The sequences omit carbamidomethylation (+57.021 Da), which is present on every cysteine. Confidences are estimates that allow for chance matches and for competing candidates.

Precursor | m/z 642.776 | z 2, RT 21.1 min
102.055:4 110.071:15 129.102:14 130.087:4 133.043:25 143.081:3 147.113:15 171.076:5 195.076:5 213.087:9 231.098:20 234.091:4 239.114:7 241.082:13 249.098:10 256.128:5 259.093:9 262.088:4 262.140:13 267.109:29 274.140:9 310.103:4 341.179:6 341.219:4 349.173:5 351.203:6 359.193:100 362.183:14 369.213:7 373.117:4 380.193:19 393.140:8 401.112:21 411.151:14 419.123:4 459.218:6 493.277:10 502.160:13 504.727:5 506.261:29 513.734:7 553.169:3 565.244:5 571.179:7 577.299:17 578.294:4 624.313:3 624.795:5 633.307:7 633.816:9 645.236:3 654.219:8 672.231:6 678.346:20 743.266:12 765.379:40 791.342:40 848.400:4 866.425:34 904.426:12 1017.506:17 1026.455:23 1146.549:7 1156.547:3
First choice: EECTSTAFPDK, firm
Molecular formula: C53H81N13O22S | Calculated monoisotopic mass: 1283.5340 Da | Bond coverage: 9 of 10 | Observed mass: 1283.537 Da | Specificity: one end was not made by the enzyme | Residues whose order the peaks leave open: none
Fragment matches:
- 359.193: y3
- 765.379: y7
- 866.425: y8
- 506.261: y4
- 133.043: immonium C(cam)
- 1026.455: y9
- 401.112: b3-18
- 678.346: y6
- 231.098: a2
- 577.299: y5
- 147.113: y1
- 129.102: y1-18
- 262.140: y2
- 502.160: b4-18
- 241.082: b2-18
- 259.093: b2
- 213.087: internal PD
- 513.734: y9^2
- 341.179: y3-18
- 504.727: y9-18^2
- 419.123: b3
- 102.055: a1
- 130.087: y1-17
- 234.091: internal CT-28
- 262.088: internal CT
- 578.294: y5 M+1

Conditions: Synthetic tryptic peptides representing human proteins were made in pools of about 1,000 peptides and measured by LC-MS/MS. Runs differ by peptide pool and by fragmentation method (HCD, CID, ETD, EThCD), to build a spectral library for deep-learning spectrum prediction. Mass spectrometer: Orbitrap Fusion ETD. Fragmentation method: HCD. Source: synthetic peptides.